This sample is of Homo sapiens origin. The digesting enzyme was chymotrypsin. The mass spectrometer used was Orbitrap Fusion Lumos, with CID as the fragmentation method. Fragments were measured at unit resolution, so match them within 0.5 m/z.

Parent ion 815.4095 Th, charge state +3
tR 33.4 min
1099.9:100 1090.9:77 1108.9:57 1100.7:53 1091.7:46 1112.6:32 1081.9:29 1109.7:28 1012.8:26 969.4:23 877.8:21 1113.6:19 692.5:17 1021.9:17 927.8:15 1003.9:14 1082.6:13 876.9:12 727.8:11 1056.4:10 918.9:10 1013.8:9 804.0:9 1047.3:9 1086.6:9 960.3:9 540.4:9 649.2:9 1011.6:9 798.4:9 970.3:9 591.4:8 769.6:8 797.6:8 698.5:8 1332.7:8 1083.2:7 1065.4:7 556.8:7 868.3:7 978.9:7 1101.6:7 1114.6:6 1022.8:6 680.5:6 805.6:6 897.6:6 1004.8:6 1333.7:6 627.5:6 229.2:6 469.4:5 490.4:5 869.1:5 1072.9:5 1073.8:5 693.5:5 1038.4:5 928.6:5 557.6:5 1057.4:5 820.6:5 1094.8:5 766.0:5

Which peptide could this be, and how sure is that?
AALAAAASAAQNTPSGTNALTTSSSPL
Estimated probability: 0.99

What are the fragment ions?
1099.9 → b25-H2O(2+)
1108.9 → b25(2+)
1112.6 → b13
1012.8 → b23-H2O(2+)
969.4 → b22-H2O(2+)
1113.6 → b13 iso1
692.5 → y7
1021.9 → b23(2+)
927.8 → b21(2+)
876.9 → b20(2+) or y9
727.8 → b17(2+)
1056.4 → b24-H2O(2+)
918.9 → b21-H2O(2+)
540.4 → b7
649.2 → b15(2+)
1011.6 → b12
591.4 → y6
769.6 → b10
698.5 → b9
1332.7 → y14
1065.4 → b24(2+)
556.8 → b13(2+)
868.3 → b20-H2O(2+)
680.5 → b9-H2O
805.6 → y8
897.6 → b11
1333.7 → y14 iso1
627.5 → b8
229.2 → y2
469.4 → b6
490.4 → y5
693.5 → y7 iso1
820.6 → b19(2+)
1094.8 → b13-H2O

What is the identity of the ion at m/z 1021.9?
The peak at m/z 1021.9 is the ion b23(2+), which here means the first 23 residues (AALAAAASAAQNTPSGTNALTTS), charge 2+.